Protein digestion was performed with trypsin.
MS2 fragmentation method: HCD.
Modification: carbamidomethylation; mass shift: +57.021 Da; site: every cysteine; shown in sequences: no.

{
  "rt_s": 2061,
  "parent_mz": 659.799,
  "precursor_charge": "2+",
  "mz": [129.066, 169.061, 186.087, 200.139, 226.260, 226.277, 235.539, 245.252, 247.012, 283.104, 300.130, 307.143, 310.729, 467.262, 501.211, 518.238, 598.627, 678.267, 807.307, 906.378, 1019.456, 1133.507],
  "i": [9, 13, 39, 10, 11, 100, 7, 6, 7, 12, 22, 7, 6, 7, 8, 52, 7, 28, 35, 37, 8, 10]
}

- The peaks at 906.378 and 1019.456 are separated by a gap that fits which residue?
  Difference 113.078, in line with leucine or isoleucine (L/I) (residue mass 113.084).

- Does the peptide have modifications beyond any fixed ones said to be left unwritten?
  The answer is no.

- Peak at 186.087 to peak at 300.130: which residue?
  It works out to 114.043, which fits asparagine (N) (residue mass 114.043).

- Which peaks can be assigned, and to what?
  307.143 is y2, 518.238 is y4, 678.267 is y5, 807.307 is y6, 906.378 is y7, 1019.456 is y8, 1133.507 is y9, 186.087 is b2, 300.130 is b3, 501.211 is y4-NH3, 169.061 is b2-NH3, 283.104 is b3-NH3

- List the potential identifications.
    GQNLVECPNCK: near certain

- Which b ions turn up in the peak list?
  b2 and b3.

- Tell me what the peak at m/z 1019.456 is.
  The identity of the m/z 1019.456 peak is y8: the last 8 residues (LVECPNCK), charge 1+.

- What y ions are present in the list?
  y2, y4, y5, y6, y7, y8 and y9.

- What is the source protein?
  Uncharacterized protein (CHLRE_07g340200v5, A8ITK6, Chlamydomonas reinhardtii), residues 278 to 288.